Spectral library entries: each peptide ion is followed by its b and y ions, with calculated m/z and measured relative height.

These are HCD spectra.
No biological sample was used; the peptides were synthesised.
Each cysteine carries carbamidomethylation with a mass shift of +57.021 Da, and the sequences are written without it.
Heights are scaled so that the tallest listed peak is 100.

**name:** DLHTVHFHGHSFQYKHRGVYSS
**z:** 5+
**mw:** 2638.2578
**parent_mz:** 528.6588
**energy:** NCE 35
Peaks
(106.05 100) <y1>
(193.08 35) <y2>
(366.18 28) <b3>
(548.78 22) <y9(2+)>
(467.22 12) <b4>
(612.81 9) <y10(2+)>
(566.29 8) <b5>
(352.18 8) <b6(2+)>
(686.34 8) <y11(2+)>
(515.24 8) <b13(3+)>
(494.24 8) <b8(2+)>
(634.80 7) <b11(2+)>
(703.35 6) <b6>
(591.28 5) <b10(2+)>
(668.34 5) <y6>
(805.40 5) <y7>
(522.75 4) <b9(2+)>
(394.52 4) <b10(3+)>
(403.20 4) <y7(2+)>
(772.36 4) <b13(2+)>
(762.05 3) <b19(3+)>
(512.24 3) <y5>
(423.54 3) <b11(3+)>
(729.86 2) <y12(2+)>
(850.42 2) <b7>
(826.90 2) <y14(2+)>
(425.71 2) <b7(2+)>
(356.15 2) <y3>

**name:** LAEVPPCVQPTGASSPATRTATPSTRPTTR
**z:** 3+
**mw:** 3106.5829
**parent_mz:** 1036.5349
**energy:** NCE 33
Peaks
(314.17 100) <b3>
(185.13 48) <b2>
(1348.18 28) <y26(2+)>
(1057.55 20) <y21(2+)>
(413.24 10) <b4>
(1299.66 9) <y25(2+)>
(1317.67 8) <b26(2+)>
(1121.58 8) <y22(2+)>
(175.12 6) <y1>
(474.27 5) <y4>
(1091.56 4) <b10>
(510.29 3) <b5>
(807.44 3) <y15(2+)>

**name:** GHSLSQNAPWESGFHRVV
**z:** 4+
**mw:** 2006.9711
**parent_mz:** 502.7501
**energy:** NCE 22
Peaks
(607.31 100) <y10(2+)>
(405.21 20) <y10(3+)>
(362.67 13) <b7(2+)>
(398.19 13) <b8(2+)>
(558.78 12) <y9(2+)>
(724.34 12) <b7>
(642.83 5) <y11(2+)>
(699.85 5) <y12(2+)>
(610.29 5) <b6>
(801.44 4) <y7>
(795.37 4) <b8>
(930.48 4) <y8>
(482.24 3) <b5>
(428.89 3) <y11(3+)>
(465.74 2) <y8(2+)>
(195.09 1) <b2>
(401.22 1) <y7(2+)>
(305.65 1) <b6(2+)>

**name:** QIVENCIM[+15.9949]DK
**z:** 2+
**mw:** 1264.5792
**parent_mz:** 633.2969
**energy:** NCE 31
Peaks
(1024.44 100) <y8>
(925.38 80) <y7>
(796.33 70) <y6>
(242.15 57) <b2>
(409.18 52) <y3>
(147.11 46) <y1>
(262.14 32) <y2>
(682.29 26) <y5>
(522.26 23) <y4>
(341.22 21) <b3>
(584.30 13) <b5>
(1137.53 12) <y9>

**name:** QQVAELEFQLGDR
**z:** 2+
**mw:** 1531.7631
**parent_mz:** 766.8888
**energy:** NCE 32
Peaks
(1177.58 100) <y10>
(977.51 78) <y8>
(1276.65 77) <y11>
(864.42 59) <y7>
(1106.55 59) <y9>
(735.38 49) <y6>
(257.12 29) <b2>
(175.12 26) <y1>
(347.17 18) <y3>
(460.25 17) <y4>
(588.31 14) <y5>
(356.19 12) <b3>
(427.23 3) <b4>
(290.15 2) <y2>
(1404.71 2) <y12>
(589.30 1) <y10(2+)>

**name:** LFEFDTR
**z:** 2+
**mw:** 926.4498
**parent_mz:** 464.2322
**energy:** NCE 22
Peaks
(667.30 100) <y5>
(261.16 38) <b2>
(538.26 24) <y4>
(814.37 24) <y6>
(276.17 19) <y2>
(407.69 7) <y6(2+)>
(390.20 7) <b3>
(391.19 6) <y3>
(652.30 2) <b5>
(175.12 1) <y1>
(334.16 1) <y5(2+)>
(537.27 1) <b4>